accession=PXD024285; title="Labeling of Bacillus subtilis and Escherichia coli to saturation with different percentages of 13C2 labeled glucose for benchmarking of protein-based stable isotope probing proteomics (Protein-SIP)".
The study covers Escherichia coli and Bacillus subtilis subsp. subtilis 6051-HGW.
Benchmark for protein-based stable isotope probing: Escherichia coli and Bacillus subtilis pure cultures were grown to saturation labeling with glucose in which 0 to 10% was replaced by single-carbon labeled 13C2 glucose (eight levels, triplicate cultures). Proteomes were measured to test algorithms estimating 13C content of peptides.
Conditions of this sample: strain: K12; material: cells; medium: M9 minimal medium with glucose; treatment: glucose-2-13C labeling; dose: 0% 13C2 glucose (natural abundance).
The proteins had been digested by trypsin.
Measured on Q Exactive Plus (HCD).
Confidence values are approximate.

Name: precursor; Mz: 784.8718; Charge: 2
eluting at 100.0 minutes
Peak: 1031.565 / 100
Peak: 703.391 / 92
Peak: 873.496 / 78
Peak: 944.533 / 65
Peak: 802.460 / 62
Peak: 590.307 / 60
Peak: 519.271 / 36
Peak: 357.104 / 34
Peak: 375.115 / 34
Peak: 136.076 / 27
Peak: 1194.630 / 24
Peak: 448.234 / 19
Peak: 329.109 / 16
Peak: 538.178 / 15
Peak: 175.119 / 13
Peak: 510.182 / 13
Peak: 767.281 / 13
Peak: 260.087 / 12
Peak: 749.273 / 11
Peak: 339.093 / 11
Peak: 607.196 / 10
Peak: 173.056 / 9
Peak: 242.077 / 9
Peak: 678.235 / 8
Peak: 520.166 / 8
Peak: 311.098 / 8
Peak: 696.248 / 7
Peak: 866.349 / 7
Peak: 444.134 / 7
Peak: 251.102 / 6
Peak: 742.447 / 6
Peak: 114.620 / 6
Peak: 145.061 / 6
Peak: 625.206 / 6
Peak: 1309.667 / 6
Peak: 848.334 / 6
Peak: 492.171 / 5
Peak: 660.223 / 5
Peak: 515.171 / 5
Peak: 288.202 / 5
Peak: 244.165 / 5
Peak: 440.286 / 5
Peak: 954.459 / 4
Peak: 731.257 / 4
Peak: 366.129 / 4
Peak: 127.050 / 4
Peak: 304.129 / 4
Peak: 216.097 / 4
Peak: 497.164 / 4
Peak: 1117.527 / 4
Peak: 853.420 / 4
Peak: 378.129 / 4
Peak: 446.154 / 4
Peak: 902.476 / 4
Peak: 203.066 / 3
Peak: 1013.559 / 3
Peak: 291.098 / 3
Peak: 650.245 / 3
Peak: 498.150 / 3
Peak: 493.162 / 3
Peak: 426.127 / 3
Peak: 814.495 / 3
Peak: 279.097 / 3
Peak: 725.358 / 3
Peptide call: N[+0.9840]GSDYSAAVLAAC[+57.0215]LR [0.99]
PTMs: deamidation on N1 and carbamidomethylation on C13
Elemental formula: C65H105N19O24S
Monoisotopic mass: 1567.7301 Da
Precursor mass error: -0.6 ppm
Explained intensity: 85%
From protein: Bifunctional aspartokinase/homoserine dehydrogenase 1 (thrA, P00561)
Protein positions: 205-219
Order not shown by the fragments: N1-G2
Peak identities: 136.076 (imm Y) | 145.061 (a2) | 173.056 (b2) | 175.119 (y1) | 203.066 (internal SD) | 242.077 (b3-H2O) | 251.102 (internal YS) | 260.087 (b3) | 279.097 (internal DY) | 288.202 (y2) | 357.104 (b4-H2O) | 366.129 (internal SDY) | 375.115 (b4) | 448.234 (y3) | 510.182 (a5) | 519.271 (y4) | 520.166 (b5-H2O) | 538.178 (b5) | 590.307 (y5) | 607.196 (b6-H2O) | 625.206 (b6) | 678.235 (b7-H2O) | 696.248 (b7) | 703.391 (y6) | 749.273 (b8-H2O) | 767.281 (b8) | 802.460 (y7) | 848.334 (b9-H2O) | 866.349 (b9) | 873.496 (y8) | 944.533 (y9) | 1013.559 (y10-H2O) | 1031.565 (y10) | 1194.630 (y11) | 1309.667 (y12)